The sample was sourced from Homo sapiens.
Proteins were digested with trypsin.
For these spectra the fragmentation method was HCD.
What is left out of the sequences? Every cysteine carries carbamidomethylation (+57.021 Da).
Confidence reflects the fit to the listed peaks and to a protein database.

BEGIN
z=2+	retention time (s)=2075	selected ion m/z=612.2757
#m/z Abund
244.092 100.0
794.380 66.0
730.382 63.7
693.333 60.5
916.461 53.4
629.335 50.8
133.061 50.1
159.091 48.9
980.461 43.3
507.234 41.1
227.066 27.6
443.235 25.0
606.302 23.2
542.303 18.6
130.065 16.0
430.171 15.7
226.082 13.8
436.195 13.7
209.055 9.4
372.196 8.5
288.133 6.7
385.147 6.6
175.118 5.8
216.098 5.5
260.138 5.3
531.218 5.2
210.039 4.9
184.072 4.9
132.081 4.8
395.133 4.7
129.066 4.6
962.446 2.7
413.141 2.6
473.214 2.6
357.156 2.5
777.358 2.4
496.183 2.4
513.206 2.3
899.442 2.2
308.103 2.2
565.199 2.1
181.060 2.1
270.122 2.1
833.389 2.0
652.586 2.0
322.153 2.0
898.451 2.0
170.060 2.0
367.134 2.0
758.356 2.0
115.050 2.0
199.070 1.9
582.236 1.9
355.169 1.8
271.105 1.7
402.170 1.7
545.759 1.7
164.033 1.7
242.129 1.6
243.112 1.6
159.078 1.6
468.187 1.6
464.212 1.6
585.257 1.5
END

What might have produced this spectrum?
1. DQWTSVANM(ox)R	0.99

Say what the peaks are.
175.118 = y1, 322.153 = y2, 436.195 = y3, 507.234 = y4, 606.302 = y5, 693.333 = y6, 794.380 = y7, 980.461 = y8, 244.092 = b2, 430.171 = b3, 531.218 = b4, 372.196 = y3-CH4SO, 443.235 = y4-CH4SO, 542.303 = y5-CH4SO, 629.335 = y6-CH4SO, 730.382 = y7-CH4SO, 777.358 = y7-NH3, 916.461 = y8-CH4SO, 962.446 = y8-H2O, 545.759 = y9-H2O++, 226.082 = b2-H2O, 227.066 = b2-NH3, 413.141 = b3-NH3, 513.206 = b4-H2O, 216.098 = a2, 260.138 = int WT-CO, 270.122 = int WT-H2O, 288.133 = int WT, 159.091 = imm(W)

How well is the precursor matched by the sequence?
That is an error of -2.6 ppm, since the calculated m/z is 612.2773.

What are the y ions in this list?
y1, y2, y3, y4, y5, y6, y7 and y8.

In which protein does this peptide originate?
Kelch-like protein 2 (KLHL2, O95198), residues 378 to 387.

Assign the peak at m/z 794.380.
Ion: y7. m/z: 794.380. Corresponds to the last 7 residues (TSVANMR), charge 1+.